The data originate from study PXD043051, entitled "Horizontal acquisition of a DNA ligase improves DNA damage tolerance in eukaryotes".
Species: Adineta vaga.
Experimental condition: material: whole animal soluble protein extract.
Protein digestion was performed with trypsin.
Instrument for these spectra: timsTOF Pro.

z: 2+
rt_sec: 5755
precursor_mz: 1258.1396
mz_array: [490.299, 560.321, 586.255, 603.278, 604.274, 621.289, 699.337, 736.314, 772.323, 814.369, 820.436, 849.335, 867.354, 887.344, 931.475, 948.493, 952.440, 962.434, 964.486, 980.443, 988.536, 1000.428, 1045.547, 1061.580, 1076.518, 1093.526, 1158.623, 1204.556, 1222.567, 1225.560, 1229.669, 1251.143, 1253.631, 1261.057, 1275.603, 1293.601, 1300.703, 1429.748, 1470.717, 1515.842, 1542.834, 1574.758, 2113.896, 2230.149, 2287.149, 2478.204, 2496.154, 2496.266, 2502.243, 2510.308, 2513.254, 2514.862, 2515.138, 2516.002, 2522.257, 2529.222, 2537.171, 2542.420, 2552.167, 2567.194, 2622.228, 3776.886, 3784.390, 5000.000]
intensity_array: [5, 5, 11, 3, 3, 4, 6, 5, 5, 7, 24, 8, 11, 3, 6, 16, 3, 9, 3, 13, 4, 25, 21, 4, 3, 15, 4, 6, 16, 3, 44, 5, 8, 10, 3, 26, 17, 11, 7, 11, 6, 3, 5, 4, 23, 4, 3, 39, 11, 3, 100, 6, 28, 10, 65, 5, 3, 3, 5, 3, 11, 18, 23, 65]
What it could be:
1. DLPMEIDGEPFLLGPC[Carbamidomethyl]QITITR	good, 90%
Modifications: carbamidomethylation on C16
Precursor mass error: +5.9 ppm
Share of listed intensity explained: 15%
Cleavages seen: 9 of 21
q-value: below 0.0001
Marked peaks: 1000.428 (b9), 2287.149 (y20), 1045.547 (y9), 1515.842 (y13), 586.255 (b5), 1470.717 (b13), 814.369 (b7), 699.337 (b6), 490.299 (y4), 988.536 (y8), 1158.623 (y10)